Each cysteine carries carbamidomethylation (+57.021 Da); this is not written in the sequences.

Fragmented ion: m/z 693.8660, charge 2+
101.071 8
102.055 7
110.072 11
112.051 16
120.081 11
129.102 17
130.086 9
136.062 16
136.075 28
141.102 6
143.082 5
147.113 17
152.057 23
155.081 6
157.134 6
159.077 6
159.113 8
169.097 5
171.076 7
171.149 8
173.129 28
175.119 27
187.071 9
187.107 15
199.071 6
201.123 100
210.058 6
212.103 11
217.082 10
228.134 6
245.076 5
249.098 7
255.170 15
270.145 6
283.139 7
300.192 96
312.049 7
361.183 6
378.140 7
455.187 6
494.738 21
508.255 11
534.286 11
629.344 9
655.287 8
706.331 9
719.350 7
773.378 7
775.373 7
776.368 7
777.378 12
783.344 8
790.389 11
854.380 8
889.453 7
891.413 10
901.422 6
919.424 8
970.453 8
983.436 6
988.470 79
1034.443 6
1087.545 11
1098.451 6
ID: SLVVPNAGDQGTTK
Probability correct: 0.99
Elemental formula: C58H99N17O22
Explained intensity: 53%
Cleavages seen: 8 of 13
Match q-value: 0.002
Source protein: COP9 signalosome complex subunit 2 (csn-2, O01422)
Peak assignments:
101.071 8 imm(Q)
102.055 7 unassigned
110.072 11 unassigned
112.051 16 unassigned
120.081 11 unassigned
129.102 17 y1-H2O
130.086 9 y1-NH3
136.062 16 unassigned
136.075 28 unassigned
141.102 6 unassigned
143.082 5 unassigned
147.113 17 y1
152.057 23 unassigned
155.081 6 unassigned
157.134 6 unassigned
159.077 6 internal GT
159.113 8 unassigned
169.097 5 unassigned
171.076 7 unassigned
171.149 8 unassigned
173.129 28 a2
175.119 27 unassigned
187.071 9 unassigned
187.107 15 unassigned
199.071 6 unassigned
201.123 100 b2
210.058 6 unassigned
212.103 11 internal PN
217.082 10 unassigned
228.134 6 unassigned
245.076 5 unassigned
249.098 7 unassigned
255.170 15 unassigned
270.145 6 unassigned
283.139 7 internal PNA
300.192 96 b3
312.049 7 unassigned
361.183 6 unassigned
378.140 7 unassigned
455.187 6 internal PNAGD
494.738 21 y10++
508.255 11 unassigned
534.286 11 y5
629.344 9 unassigned
655.287 8 unassigned
706.331 9 y7
719.350 7 unassigned
773.378 7 unassigned
775.373 7 unassigned
776.368 7 unassigned
777.378 12 y8
783.344 8 unassigned
790.389 11 unassigned
854.380 8 unassigned
889.453 7 unassigned
891.413 10 y9
901.422 6 unassigned
919.424 8 unassigned
970.453 8 y10-H2O
983.436 6 unassigned
988.470 79 y10
1034.443 6 unassigned
1087.545 11 y11
1098.451 6 unassigned

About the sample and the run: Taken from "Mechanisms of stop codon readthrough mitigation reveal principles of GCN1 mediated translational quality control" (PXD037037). Species in the dataset: Caenorhabditis elegans and Homo sapiens. For digestion, trypsin was used. The measurements used Q Exactive HF as the mass spectrometer and HCD for fragmentation.